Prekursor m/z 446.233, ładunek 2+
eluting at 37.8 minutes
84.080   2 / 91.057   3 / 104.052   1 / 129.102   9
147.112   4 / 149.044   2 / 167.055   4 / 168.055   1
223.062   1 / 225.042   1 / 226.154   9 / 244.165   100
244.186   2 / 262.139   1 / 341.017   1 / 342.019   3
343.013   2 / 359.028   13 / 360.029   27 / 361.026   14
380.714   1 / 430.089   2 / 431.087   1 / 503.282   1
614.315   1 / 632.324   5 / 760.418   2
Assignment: MKELQDK - fairly high, 90%
Mods: none
Calculated mass: 890.4532 Da
Intensity explained: 13%
Cleavages seen: 5 of 6
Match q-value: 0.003
Neutral mass: 890.451 Da
Fragment assignments: 147.112 = y1; 262.139 = y2; 503.282 = y4; 632.324 = y5; 760.418 = y6; 380.714 = y6²⁺; 129.102 = y1-H2O; 614.315 = y5-H2O; 84.080 = K-NH3 immonium; 104.052 = M immonium

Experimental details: The protease here was trypsin. Fragmentation used: HCD.